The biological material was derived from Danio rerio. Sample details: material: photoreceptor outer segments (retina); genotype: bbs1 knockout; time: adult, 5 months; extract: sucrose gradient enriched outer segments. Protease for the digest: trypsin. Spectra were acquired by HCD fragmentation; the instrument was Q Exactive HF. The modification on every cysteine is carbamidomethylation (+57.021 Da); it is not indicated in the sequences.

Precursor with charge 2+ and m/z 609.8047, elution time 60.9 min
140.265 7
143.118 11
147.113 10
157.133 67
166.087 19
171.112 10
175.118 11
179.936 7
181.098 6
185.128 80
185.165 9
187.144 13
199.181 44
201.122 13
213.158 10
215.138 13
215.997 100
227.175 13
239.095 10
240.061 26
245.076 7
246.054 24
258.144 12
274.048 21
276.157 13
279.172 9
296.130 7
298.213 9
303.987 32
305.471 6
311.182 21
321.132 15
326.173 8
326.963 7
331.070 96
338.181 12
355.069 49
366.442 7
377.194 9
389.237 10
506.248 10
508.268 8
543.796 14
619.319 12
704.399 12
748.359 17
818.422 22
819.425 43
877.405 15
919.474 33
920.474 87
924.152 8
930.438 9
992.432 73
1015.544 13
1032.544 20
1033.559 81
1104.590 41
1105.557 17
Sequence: LLDEEIEMAR [90%]
Theoretical neutral mass: 1217.5962 Da
From protein: Mitochondrial-processing peptidase subunit alpha (pmpca, Q5U3T6)
Assigned peaks: 175.118: y(1), 199.181: a(2), 227.175: b(2), 377.194: y(3), 619.319: y(5), 748.359: y(6), 877.405: y(7), 992.432: y(8)
Probably mixed in: IALTDNSLIEK [z=2] - 147.113: y(1), 185.128: b(2), 298.213: b(3), 389.237: y(3), 818.422: y(7), 919.474: y(8)